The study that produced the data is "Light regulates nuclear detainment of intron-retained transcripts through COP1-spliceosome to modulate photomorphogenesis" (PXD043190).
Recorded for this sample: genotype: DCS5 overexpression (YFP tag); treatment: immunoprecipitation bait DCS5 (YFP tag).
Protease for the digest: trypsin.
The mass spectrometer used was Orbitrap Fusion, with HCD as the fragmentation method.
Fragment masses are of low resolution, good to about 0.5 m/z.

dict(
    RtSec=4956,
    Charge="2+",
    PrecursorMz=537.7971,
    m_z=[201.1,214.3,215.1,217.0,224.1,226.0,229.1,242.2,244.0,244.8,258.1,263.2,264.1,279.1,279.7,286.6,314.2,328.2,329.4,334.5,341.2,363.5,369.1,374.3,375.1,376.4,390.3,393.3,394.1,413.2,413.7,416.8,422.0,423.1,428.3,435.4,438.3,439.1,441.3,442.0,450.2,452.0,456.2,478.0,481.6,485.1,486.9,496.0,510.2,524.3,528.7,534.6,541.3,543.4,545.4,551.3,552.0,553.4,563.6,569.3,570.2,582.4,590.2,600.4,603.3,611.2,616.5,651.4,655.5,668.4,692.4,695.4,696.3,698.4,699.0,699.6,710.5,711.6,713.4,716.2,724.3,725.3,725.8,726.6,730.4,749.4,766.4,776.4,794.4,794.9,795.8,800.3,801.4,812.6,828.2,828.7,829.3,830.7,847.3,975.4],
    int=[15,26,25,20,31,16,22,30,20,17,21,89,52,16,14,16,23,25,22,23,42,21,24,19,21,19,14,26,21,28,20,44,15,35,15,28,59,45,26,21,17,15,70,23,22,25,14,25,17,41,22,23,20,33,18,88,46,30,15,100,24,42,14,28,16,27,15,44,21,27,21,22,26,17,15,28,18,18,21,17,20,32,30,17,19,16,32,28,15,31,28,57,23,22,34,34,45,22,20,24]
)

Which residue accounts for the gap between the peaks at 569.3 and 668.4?
A gap of 99.1 fits valine (V), residue mass 99.1.

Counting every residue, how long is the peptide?
10 residues in total.

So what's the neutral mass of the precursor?
1073.580 Da, obtained as 2 × (m/z − 1.00728).

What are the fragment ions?
224.1 (b2-H2O) | 242.2 (b2) | 263.2 (y2) | 341.2 (b3) | 456.2 (b4) | 551.3 (b5-H2O) | 569.3 (b5) | 570.2 (b5 13C) | 668.4 (b6) | 725.3 (b7) | 794.4 (b8-H2O)

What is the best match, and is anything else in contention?
QLVDIVGSML, secure

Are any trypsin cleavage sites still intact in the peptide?
None.

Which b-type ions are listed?
b2, b3, b4, b5, b6 and b7.